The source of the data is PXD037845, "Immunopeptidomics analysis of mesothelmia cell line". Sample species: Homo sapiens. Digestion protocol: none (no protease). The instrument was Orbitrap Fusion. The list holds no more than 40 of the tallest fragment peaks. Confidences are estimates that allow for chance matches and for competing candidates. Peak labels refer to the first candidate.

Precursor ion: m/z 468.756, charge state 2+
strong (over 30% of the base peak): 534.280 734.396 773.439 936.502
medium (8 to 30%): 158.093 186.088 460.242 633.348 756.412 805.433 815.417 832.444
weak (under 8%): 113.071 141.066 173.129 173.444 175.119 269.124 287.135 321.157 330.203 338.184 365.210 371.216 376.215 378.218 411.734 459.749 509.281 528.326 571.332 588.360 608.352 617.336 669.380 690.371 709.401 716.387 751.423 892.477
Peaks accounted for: 338.18: y2; 751.42: y6; 376.22: y6^2; 411.73: y7^2; 186.09: b2; 287.14: b3; 378.22: b7^2; 321.16: y2-17; 534.28: y4-17; 633.35: y5-17; 734.40: y6-17; 805.43: y7-17; 269.12: b3-18; 158.09: a2; 459.75: prec-18^2; 460.24: prec-17^2; 936.50: prec
Best match: NATVGRRY (prob. 0.99)
Modifications: none
Formula: C39H65N15O12
Calculated mass: 935.4937 Da
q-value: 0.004
Protein's organism: Homo sapiens
Stretches of unproven order: V4-R6